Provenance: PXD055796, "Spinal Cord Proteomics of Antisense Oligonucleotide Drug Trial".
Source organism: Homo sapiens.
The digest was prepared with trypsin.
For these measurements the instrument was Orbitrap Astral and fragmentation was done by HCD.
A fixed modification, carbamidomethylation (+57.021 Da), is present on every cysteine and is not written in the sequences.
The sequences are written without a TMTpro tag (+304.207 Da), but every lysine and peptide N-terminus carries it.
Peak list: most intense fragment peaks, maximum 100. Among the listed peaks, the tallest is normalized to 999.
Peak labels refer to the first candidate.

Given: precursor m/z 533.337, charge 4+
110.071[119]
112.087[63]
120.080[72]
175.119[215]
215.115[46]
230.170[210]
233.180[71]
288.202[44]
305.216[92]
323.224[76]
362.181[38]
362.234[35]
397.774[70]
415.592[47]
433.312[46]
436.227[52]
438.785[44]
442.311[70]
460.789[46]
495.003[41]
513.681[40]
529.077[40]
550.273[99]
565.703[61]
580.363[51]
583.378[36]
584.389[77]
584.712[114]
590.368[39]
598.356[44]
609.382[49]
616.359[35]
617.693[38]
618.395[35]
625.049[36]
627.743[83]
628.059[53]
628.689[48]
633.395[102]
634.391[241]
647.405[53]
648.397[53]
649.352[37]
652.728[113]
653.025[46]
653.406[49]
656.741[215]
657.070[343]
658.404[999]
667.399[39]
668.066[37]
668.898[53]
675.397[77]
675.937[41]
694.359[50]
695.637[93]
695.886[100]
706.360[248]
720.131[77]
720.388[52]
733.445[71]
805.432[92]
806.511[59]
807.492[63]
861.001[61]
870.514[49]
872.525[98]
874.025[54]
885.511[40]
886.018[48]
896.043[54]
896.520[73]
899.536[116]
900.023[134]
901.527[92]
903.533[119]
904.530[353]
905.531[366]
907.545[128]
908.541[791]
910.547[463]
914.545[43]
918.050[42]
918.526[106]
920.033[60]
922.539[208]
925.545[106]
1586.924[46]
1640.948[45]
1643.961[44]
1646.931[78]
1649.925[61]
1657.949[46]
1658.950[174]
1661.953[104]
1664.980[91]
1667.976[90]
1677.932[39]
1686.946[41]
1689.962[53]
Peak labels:
  706.36 y7
  175.12 y1
  584.71 b9+++
  550.27 y5
  305.22 intact tag
  805.43 y8
  120.08 Imm-F
  397.77 b2++
  112.09 Imm-R-NH3
  565.70 b8+++
  668.90 y10++
  436.23 y4
  215.12 y2-NH3
  438.79 b3-NH3++
  529.08 parent-NH3++++
  590.37 y11+++
  362.18 y3-NH3
  649.35 y6
  362.23 b1
Call: GKVKVGVNGFGR
Reliability: 90%
Alternatives: none
Modifications: only the fixed ones
Molecular formula: C78[13C]21H167N21[15N]6O23
Share of listed intensity explained: 15%
Bonds covered: 9 of 11
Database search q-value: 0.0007
From protein: Glyceraldehyde-3-phosphate dehydrogenase (GAPDH, P04406)
Protein positions: 2-13
Precursor neutral mass: 2129.319 Da
Order not fixed by the main ion series: V3-K4, F10-G11